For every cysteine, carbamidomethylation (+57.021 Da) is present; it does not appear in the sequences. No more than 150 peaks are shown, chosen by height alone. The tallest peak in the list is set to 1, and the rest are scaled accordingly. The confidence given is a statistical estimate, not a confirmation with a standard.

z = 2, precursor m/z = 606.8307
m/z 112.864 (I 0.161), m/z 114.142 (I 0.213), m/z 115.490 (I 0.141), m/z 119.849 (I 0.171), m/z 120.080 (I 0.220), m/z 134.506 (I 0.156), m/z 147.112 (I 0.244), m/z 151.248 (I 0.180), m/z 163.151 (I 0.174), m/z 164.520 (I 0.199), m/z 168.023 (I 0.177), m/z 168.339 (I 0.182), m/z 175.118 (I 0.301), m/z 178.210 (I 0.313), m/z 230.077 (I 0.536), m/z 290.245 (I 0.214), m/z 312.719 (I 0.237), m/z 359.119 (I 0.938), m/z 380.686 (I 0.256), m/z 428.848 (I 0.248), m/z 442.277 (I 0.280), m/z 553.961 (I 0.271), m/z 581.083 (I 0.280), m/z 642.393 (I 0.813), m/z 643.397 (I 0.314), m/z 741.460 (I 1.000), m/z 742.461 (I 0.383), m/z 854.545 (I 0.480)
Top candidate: DNEIVSIPGLR, 99%
Calculated monoisotopic mass: 1211.6510 Da; From protein: Cell division protein FtsA (ftsA, A5FIX0)
Annotated peaks: y1 at 175.118; y4 at 442.277; y6 at 642.393; y7 at 741.460; y8 at 854.545; b2 at 230.077; b3 at 359.119; y6 M+1 at 643.397; y7 M+1 at 742.461

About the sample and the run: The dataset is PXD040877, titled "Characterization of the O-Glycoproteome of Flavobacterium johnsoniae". The sample was taken from Flavobacterium johnsoniae UW101. Digestion was done with trypsin. Spectrometer: Orbitrap Fusion Lumos.